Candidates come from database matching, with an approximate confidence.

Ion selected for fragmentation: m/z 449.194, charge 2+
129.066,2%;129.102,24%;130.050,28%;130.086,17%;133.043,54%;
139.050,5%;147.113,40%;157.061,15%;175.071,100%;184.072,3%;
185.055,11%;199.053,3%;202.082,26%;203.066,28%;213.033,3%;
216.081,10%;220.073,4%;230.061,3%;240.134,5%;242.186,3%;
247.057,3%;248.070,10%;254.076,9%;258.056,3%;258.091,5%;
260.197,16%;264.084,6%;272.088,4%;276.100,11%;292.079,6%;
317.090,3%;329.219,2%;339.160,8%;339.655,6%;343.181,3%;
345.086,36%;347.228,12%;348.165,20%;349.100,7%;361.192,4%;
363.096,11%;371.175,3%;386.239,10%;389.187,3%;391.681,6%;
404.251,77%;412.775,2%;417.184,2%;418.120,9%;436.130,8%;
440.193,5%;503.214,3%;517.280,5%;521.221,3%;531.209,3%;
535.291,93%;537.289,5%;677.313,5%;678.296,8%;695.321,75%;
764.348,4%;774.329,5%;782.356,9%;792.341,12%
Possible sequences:
1. DSC(+57.02)MGSLK, 99%
Calculated monoisotopic mass: 896.3732 Da
Cleavages seen: 7 of 7
Neutral mass: 896.373 Da
Order taken from the database: none
Peak identities: 175.071: a2, 535.291: y5, 404.251: y4, 695.321: y6, 133.043: Imm-C(cam), 147.113: y1, 345.086: b3-H2O, 203.066: b2, 129.102: y1-H2O, 348.165: y6²⁺, 130.086: y1-NH3, 260.197: y2, 347.228: y3, 363.096: b3, 276.100: int(MGS), 185.055: b2-H2O, 248.070: int(SC(+57.02)), 386.239: y4-H2O, 782.356: y7, 339.160: y6-H2O²⁺, 436.130: int(SC(+57.02)MG), 678.296: y6-NH3, 349.100: int(C(+57.02)MG), 264.084: int(C(+57.02)M-CO), 391.681: y7²⁺, 339.655: y6-NH3²⁺, 292.079: int(C(+57.02)M), 677.313: y6-H2O, 440.193: parent-H2O²⁺, 517.280: y5-H2O, 258.091: int(MGS-H2O), 220.073: int(SC(+57.02)-CO), 764.348: y7-H2O, 242.186: y2-H2O, 389.187: int(MGSL), 230.061: int(SC(+57.02)-H2O), 329.219: y3-H2O

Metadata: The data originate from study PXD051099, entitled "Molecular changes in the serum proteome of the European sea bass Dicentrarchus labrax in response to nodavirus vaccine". The material is from Dicentrarchus labrax. Experimental condition: material: blood serum. The enzyme used for digestion was trypsin. Note that the instrument was Orbitrap Exploris 480.